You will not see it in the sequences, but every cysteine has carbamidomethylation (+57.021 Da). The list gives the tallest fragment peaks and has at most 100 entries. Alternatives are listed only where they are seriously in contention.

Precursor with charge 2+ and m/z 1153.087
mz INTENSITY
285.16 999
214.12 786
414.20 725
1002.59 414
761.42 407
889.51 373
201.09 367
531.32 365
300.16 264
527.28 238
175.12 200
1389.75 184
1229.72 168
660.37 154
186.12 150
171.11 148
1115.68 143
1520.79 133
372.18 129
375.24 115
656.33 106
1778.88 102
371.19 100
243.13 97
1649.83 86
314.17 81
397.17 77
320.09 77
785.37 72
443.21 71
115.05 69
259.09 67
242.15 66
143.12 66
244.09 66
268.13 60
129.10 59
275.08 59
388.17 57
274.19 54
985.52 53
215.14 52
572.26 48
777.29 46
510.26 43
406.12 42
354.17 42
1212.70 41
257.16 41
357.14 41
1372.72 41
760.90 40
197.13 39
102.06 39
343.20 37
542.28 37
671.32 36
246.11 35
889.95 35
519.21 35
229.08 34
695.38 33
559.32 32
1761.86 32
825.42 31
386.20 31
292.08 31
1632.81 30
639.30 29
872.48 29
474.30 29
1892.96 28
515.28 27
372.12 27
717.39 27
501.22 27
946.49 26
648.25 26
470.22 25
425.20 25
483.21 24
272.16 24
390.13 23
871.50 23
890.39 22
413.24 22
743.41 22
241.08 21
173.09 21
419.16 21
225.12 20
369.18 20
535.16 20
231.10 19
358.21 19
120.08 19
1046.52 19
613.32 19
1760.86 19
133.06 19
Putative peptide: (+43.01)-AVAEIEEMCNILKTEGVTVR
Estimated probability: 99%
Modified residues: carbamylation on the N-terminus
Calculated mass: 2304.1454 Da
Intensity explained: 86%
Bond coverage: 19 of 19
Source protein: Glycine amidinotransferase, mitochondrial (GATM, P50440)
Species: Homo sapiens
Neutral mass: 2304.159 Da
Peak identities:
b3	285.16
b2	214.12
b4	414.20
y9	1002.59
y7	761.42
y8	889.51
int AE	201.09
y5	531.32
int VAE	300.16
b5	527.28
y1	175.12
y12	1389.75
y11	1229.72
y6	660.37
a2	186.12
int VA	171.11
y10	1115.68
y13	1520.79
int EIE	372.18
y3	375.24
b6	656.33
y15	1778.88
int EI	243.13
y14	1649.83
int AEI	314.17
b7	785.37
int AEIE	443.21
b1	115.05
int EE	259.09
int VA-CO	143.12
int CN	275.08
int CNI	388.17
y2	274.19
int EI-CO	215.14
int MCN	406.12
int EIE-H2O	354.17
y11-NH3	1212.70
a3	257.16
y12-NH3	1372.72
y13++	760.90
immonium E	102.06
y15++	889.95
int MCNI	519.21
y12++	695.38
y15-NH3	1761.86
y14++	825.42
a4	386.20
int MC	292.08
y14-NH3	1632.81
y8-NH3	872.48
y4	474.30
int EEM-H2O	372.12
int EIEE	501.22
y16++	946.49
int EEM	390.13
y8-H2O	871.50
int VAEI	413.24
y7-H2O	743.41
int EE-H2O	241.08
int AE-CO	173.09
int EI-H2O	225.12
int EMCN	535.16
int TE	231.10
y3-NH3	358.21
y18++	1046.52
y15-H2O	1760.86

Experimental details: The sample was sourced from Homo sapiens. The sample: clinical group: histologically normal; time: fetal; material: ovary; extract: basic reversed-phase peptide fractionation; method: basic reversed-phase fractionation, LTQ Orbitrap Velos; fraction: 22. Protein cleavage by trypsin. Fragmentation type: HCD.